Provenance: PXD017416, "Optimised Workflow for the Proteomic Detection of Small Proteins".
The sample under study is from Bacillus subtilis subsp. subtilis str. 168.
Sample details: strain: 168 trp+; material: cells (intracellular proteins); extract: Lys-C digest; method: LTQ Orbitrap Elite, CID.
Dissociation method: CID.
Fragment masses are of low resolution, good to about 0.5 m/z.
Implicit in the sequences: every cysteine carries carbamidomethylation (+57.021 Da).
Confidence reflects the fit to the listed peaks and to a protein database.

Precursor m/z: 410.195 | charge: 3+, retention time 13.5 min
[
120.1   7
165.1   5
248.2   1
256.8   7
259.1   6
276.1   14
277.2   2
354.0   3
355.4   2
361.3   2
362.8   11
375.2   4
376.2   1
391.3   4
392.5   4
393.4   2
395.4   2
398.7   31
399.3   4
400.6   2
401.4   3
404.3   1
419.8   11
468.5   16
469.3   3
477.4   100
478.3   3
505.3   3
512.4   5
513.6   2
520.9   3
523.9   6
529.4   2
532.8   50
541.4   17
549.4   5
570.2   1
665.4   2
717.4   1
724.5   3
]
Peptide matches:
1. FQDNPDHSIR [99%]
Modifications: none
Elemental formula: C52H77N17O18
Explained intensity: 59%
Bonds covered: 6 of 9
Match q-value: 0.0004
Cleavage: one end was not made by the enzyme
Residues the ladder does not order: P5-D6, S8-R10
Ion assignments: 256.8 = y4++, 259.1 = b2-NH3+, 276.1 = b2+, 362.8 = y6++, 375.2 = y3+, 376.2 = y3+ iso1, 391.3 = b3+, 419.8 = y7++, 468.5 = y8-H2O++, 477.4 = y8++, 505.3 = b4+, 512.4 = y4+, 513.6 = y4+ iso1, 541.4 = y9++, 717.4 = b6+, 724.5 = y6+